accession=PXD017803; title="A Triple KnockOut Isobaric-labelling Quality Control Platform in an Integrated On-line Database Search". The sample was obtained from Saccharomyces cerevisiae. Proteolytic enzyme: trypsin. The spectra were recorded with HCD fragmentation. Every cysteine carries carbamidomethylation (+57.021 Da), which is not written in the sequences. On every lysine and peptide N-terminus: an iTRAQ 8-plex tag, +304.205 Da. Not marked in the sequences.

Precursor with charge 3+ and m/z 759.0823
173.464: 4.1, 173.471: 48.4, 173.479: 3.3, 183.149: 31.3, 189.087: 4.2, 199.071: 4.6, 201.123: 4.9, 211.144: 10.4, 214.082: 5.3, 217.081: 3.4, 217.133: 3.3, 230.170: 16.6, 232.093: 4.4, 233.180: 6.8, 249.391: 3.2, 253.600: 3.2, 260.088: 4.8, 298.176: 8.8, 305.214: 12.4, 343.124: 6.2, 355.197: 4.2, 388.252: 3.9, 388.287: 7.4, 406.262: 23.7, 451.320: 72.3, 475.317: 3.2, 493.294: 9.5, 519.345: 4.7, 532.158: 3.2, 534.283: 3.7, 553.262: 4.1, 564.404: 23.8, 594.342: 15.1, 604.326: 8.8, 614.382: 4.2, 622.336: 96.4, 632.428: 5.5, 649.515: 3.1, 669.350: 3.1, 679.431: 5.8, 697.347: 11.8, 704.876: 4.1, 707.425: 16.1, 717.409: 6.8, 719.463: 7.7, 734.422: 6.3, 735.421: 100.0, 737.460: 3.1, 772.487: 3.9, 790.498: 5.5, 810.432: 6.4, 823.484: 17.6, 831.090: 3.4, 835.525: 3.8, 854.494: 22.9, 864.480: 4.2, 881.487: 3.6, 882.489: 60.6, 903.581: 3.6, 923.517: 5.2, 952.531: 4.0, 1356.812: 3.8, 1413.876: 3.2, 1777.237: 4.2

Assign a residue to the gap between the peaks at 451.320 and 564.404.
Gap of 113.084 observed, consistent with residue mass 113.084 for leucine or isoleucine (L/I).

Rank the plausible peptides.
TSELFPLSGSESGDIK
Estimated probability: 0.99
Not ruled out: none

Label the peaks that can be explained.
451.32 y1, 564.40 y2, 679.43 y3, 823.48 y5, 952.53 y6, 406.26 b1, 493.29 b2, 622.34 b3, 735.42 b4, 882.49 b5, 604.33 b3-H2O, 717.41 b4-H2O, 864.48 b5-H2O, 594.34 a3, 707.43 a4, 854.49 a5, 183.15 internal PL-CO, 189.09 internal SE-CO, 199.07 internal SE-H2O, 201.12 internal LS, 211.14 internal PL, 214.08 internal SGS-H2O, 217.08 internal SE, 232.09 internal SGS, 260.09 internal SGD, 298.18 internal PLS, 355.20 internal PLSG, 305.21 intact tag

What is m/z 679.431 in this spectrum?
The annotation at m/z 679.431 is y3, which stands for the last 3 residues (DIK), charge 1+.

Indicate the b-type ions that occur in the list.
b1, b2, b3, b4 and b5.

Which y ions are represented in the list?
y1, y2, y3, y5 and y6.

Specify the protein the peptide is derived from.
Altered inheritance of mitochondria protein 21 (AIM21, P40563), residues 18 to 33.